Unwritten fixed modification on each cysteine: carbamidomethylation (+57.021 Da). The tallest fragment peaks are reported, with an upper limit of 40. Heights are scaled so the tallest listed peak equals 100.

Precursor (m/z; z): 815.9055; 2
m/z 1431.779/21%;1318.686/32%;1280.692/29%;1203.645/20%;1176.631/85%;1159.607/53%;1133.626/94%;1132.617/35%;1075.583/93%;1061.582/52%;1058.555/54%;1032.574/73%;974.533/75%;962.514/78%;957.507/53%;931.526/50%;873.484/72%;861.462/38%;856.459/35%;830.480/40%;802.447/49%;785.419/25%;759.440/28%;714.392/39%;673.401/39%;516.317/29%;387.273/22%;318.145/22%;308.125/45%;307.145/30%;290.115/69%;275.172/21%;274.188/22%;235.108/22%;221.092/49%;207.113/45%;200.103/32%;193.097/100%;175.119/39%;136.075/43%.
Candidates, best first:
1. GYSFTTTAER[+0.9840]EIVR	fairly confident
Mods: citrullination on R10
Elemental formula: C71H111N19O25
Monoisotopic mass: 1629.7999 Da
Error: -2.1 ppm
Bond coverage: 12 of 13
Measured neutral mass: 1629.796 Da
Peak identities: {"Imm-Y": 136.075, "y1": 175.119, "a2": 193.097, "internal-SF-CO": 207.113, "b2": 221.092, "internal-SF": 235.108, "y2": 274.188, "b3-H2O": 290.115, "b3": 308.125, "y3": 387.273, "y4": 516.317, "y5": 673.401, "y6-NH3": 785.419, "y6": 802.447, "y7-NH3": 856.459, "y7": 873.484, "y8-NH3": 957.507, "y8": 974.533, "y9-NH3": 1058.555, "y9": 1075.583, "y10-NH3": 1159.607, "y10": 1176.631}

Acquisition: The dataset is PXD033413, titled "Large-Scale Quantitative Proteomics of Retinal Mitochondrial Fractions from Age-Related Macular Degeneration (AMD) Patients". Origin (species): Homo sapiens. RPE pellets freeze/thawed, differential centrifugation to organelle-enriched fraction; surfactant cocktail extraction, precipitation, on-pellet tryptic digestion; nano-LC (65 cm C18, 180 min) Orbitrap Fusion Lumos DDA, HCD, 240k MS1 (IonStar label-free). Sample conditions: material: retinal pigment epithelium, organelle-enriched fraction; clinical group: early AMD (Minnesota Grading System stage 2). Digestion protease: trypsin. Instrument used: Orbitrap Fusion Lumos.